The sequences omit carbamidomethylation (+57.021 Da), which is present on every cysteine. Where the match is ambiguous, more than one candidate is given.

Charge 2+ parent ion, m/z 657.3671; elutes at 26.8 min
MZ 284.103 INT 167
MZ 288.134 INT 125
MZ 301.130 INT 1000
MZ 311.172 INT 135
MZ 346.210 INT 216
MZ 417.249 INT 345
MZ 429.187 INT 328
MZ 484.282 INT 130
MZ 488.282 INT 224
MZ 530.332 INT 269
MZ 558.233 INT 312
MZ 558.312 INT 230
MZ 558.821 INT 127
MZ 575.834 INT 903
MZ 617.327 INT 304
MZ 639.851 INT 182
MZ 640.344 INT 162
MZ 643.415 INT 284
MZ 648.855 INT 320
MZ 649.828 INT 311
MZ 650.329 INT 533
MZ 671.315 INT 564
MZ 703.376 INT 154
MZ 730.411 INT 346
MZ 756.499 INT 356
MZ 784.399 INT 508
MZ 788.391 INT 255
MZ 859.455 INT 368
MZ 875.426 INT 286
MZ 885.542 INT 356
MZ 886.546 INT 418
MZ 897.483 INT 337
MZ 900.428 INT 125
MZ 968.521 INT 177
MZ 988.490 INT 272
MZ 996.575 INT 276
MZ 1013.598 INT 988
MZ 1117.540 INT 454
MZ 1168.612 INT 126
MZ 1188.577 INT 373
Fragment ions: 301.130 b2; 346.210 y3; 417.249 y4; 429.187 b3; 530.332 y5; 558.233 b4; 575.834 y10^2+; 643.415 y6; 648.855 p-NH3^2+; 671.315 b5; 756.499 y7; 784.399 b6; 885.542 y8; 897.483 b7; 968.521 b8; 996.575 y9-NH3; 1013.598 y9
First choice: YHQEILLAAQK [0.99]
Molecular formula: C60H96N16O17; Monoisotopic mass: 1312.7139 Da; Precursor error: +4.3 ppm; Bond coverage: 8 of 10; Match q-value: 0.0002; Neutral mass: 1312.720 Da; Order taken from the database: A9-K11

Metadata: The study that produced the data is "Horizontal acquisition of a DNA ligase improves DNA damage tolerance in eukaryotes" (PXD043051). The analysed material came from Adineta vaga. The sample: material: whole animal soluble protein extract. Enzyme: trypsin. The mass spectrometer used for acquisition was timsTOF Pro.